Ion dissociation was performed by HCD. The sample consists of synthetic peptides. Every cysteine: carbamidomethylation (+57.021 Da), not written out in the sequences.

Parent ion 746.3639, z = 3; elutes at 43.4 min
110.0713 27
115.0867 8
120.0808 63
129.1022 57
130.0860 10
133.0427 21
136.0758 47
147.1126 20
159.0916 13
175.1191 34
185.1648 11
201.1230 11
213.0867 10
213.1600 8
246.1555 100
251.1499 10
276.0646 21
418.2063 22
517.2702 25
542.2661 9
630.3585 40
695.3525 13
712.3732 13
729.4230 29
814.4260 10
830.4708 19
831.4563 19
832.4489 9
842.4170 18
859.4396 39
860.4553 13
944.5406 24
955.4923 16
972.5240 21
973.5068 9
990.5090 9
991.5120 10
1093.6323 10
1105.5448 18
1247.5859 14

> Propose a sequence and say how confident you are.
QQRELGFLCDCTVLVGDAR, high, 99%

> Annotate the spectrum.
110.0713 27 unassigned
115.0867 8 unassigned
120.0808 63 immonium F
129.1022 57 unassigned
130.0860 10 unassigned
133.0427 21 immonium C(cam)
136.0758 47 unassigned
147.1126 20 unassigned
159.0916 13 unassigned
175.1191 34 y1
185.1648 11 internal VL-CO
201.1230 11 internal TV
213.0867 10 unassigned
213.1600 8 internal VL
246.1555 100 y2
251.1499 10 unassigned
276.0646 21 internal CD
418.2063 22 y4
517.2702 25 y5
542.2661 9 b4
630.3585 40 y6
695.3525 13 b6-NH3
712.3732 13 b6
729.4230 29 y7
814.4260 10 unassigned
830.4708 19 y8
831.4563 19 unassigned
832.4489 9 unassigned
842.4170 18 b7-NH3
859.4396 39 b7
860.4553 13 unassigned
944.5406 24 unassigned
955.4923 16 b8-NH3
972.5240 21 b8
973.5068 9 unassigned
990.5090 9 y9
991.5120 10 y9 13C
1093.6323 10 unassigned
1105.5448 18 y10
1247.5859 14 b10

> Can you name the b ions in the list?
b4, b6, b7, b8 and b10.

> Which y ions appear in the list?
y1, y2, y4, y5, y6, y7, y8, y9 and y10.